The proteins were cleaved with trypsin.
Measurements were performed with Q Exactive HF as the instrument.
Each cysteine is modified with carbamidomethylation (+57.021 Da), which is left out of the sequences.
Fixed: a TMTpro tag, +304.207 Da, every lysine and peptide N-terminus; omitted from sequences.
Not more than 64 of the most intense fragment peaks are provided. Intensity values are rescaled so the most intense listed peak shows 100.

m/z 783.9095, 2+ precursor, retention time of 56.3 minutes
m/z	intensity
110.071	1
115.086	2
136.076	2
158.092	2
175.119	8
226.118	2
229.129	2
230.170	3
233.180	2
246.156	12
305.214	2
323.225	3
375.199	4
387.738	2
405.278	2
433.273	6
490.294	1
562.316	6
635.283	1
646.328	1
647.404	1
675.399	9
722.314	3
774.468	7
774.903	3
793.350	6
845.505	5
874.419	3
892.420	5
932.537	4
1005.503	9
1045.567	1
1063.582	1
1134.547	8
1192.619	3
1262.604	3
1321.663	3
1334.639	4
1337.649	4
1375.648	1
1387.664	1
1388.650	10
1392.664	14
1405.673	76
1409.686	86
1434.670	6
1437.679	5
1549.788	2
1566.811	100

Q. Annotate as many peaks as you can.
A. y1+ (175.119), y2+ (246.156), y3+ (375.199), y5+ (635.283), y6+ (722.314), y7+ (793.350), y8+ (892.420), y9+ (1005.503), y10+ (1134.547), b1+ (433.273), b2+ (562.316), b3+ (675.399), b4+ (774.468), b5+ (845.505), b6+ (932.537), b7+ (1063.582), b8+ (1192.619), b9+ (1321.663), y1-NH3+ (158.092), y2-NH3+ (229.129), b7-H2O+ (1045.567), a1+ (405.278), a3+ (647.404), prec-H2O++ (774.903), prec+ (1566.811), cleaved tag (305.214)

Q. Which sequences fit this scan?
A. QELVASMEEAR (confidence 99%)

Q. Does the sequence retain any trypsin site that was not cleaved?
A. Missed sites: 0.

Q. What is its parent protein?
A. Plectin (Plec, P30427), residues 2686 to 2696 (other genes whose proteins hold it: 1).

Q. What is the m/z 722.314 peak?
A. The signal at m/z 722.314 corresponds to y6+, namely the last 6 residues (SMEEAR), charge 1+.